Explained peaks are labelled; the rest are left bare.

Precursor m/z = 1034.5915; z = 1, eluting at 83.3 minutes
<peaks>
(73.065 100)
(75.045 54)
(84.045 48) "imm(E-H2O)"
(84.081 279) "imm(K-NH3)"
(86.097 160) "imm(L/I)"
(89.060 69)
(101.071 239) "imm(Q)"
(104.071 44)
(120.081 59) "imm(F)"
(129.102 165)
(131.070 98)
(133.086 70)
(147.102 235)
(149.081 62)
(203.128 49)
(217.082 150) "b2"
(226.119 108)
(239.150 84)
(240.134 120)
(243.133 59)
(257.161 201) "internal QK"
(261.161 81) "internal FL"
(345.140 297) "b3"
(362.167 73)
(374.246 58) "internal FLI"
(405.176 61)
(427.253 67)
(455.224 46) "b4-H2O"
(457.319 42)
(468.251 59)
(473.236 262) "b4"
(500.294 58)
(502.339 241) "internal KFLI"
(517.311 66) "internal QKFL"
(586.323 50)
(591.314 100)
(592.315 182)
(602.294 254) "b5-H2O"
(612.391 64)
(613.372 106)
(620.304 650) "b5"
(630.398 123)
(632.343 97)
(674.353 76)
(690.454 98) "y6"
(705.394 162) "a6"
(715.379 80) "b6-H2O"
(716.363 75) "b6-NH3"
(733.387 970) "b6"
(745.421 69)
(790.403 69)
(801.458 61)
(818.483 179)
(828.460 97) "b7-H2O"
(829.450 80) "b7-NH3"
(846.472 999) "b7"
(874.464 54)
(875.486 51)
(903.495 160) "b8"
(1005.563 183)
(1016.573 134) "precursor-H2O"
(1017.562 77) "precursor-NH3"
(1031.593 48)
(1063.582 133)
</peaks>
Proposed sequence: SEQKFLIGL, probability 99%
Calculated monoisotopic mass: 1033.5808 Da
Precursor error: +3.3 ppm
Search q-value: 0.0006
Taxon: Homo sapiens
Neutral mass: 1033.584 Da

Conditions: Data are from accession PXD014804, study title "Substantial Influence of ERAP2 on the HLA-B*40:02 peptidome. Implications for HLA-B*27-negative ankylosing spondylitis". The sample material stems from Homo sapiens. Sample details: strain: HMy2.C1R transfected with HLA-B*40:02; material: B lymphoblastoid cells; extract: HLA class I-bound peptides (W6/32 immunoaffinity, acid elution). The workflow contained no protease digestion step. Acquired on Q Exactive with HCD.